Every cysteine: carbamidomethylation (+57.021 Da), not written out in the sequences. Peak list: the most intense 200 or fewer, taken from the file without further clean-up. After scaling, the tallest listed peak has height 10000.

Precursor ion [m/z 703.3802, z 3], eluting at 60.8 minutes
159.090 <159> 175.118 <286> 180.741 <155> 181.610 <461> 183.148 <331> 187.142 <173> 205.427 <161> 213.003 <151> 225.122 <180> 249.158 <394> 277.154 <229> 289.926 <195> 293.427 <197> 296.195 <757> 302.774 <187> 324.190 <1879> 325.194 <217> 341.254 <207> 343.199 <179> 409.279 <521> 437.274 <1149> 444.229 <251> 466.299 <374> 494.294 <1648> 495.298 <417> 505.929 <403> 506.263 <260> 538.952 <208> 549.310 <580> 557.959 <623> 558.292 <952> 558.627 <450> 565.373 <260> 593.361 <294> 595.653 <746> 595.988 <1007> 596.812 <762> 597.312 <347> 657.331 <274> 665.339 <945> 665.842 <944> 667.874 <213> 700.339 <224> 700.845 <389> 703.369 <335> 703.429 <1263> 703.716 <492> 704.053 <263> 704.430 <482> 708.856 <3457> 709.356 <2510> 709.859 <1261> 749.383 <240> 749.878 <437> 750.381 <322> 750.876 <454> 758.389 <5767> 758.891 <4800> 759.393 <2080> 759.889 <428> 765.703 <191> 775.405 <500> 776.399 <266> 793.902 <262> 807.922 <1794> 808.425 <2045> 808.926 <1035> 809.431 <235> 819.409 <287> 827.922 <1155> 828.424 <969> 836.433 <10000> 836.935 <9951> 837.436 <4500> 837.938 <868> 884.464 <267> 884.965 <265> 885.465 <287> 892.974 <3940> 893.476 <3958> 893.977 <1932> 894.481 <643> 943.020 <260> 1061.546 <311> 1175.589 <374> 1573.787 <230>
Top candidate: (pyro)-ELVLGVVSHNFRPEFINR (confidence 75%)
Observed mass: 2107.119 Da
Fragment matches: 836.433 (y14²⁺), 836.935 (y14²⁺ 13C), 758.389 (y12²⁺), 758.891 (y12²⁺ 13C), 837.436 (y14²⁺ 13C2), 893.476 (y15²⁺ 13C), 892.974 (y15²⁺), 708.856 (y11²⁺), 709.356 (y11²⁺ 13C), 759.393 (y12²⁺ 13C2), 808.425 (y13²⁺ 13C), 893.977 (y15²⁺ 13C2), 324.190 (b3), 807.922 (y13²⁺), 494.294 (b5), 709.859 (y11²⁺ 13C2), 827.922 (y14-NH3²⁺), 437.274 (b4), 808.926 (y13²⁺ 13C2), 595.988 (y15³⁺ 13C), 828.424 (y14-NH3²⁺ 13C), 665.339 (y10²⁺), 665.842 (y10²⁺ 13C), 837.938 (y14²⁺ 13C3), 596.812 (y9²⁺), 296.195 (a3), 595.653 (y15³⁺), 894.481 (y15²⁺ 13C3), 549.310 (y4), 409.279 (a4), 775.405 (y6), 750.876 (y12-NH3²⁺ 13C2), 749.878 (y12-NH3²⁺), 759.889 (y12²⁺ 13C3), 495.298 (b5 13C), 1175.589 (y9-NH3), 466.299 (a5), 597.312 (y9²⁺ 13C), 750.381 (y12-NH3²⁺ 13C), 1061.546 (y8-NH3), 593.361 (b6), 885.465 (y15-NH3²⁺ 13C2), 175.118 (y1), 884.464 (y15-NH3²⁺), 884.965 (y15-NH3²⁺ 13C), 749.383 (y12-H2O²⁺), 809.431 (y13²⁺ 13C3), 700.339 (y11-NH3²⁺), 325.194 (b3 13C), 225.122 (b2)

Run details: The proteins were cleaved with trypsin. Instrument and fragmentation method: Orbitrap Fusion Lumos, HCD.